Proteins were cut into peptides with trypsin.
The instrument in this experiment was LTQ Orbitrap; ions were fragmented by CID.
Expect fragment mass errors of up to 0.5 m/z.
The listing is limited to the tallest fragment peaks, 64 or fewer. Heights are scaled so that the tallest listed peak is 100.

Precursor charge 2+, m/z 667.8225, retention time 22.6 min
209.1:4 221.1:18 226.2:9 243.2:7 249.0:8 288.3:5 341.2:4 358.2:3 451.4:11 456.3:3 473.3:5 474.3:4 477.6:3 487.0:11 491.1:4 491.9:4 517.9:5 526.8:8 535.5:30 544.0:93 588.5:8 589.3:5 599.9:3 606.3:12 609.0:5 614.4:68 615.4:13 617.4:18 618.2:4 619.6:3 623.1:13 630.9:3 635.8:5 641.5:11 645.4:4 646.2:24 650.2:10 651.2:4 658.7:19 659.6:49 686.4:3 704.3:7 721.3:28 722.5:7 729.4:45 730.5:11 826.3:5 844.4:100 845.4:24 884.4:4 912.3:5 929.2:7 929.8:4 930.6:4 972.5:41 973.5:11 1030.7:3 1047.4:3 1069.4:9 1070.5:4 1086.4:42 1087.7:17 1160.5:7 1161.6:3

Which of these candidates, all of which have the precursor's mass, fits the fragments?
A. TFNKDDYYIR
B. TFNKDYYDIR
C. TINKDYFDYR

A fits best. The b and y ion matches total 17 for A, 13 for B and 3 for C.

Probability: 99%
Fragment matches:
a2: 221.1
b2: 249.0
y2: 288.3
y3: 451.4
b4-18: 473.3
y7^2: 487.0
b4: 491.1
y8^2: 544.0
b5: 606.3
y4: 614.4
y4 13C: 615.4
y9^2: 617.4
prec-18^2: 658.7
b6-17: 704.3
b6: 721.3
y5: 729.4
y5 13C: 730.5
y6: 844.4
y6 13C: 845.4
b7: 884.4
y7: 972.5
y7 13C: 973.5
b8: 1047.4
y8-17: 1069.4
y8-17 13C: 1070.5
y8: 1086.4
b9: 1160.5
b9 13C: 1161.6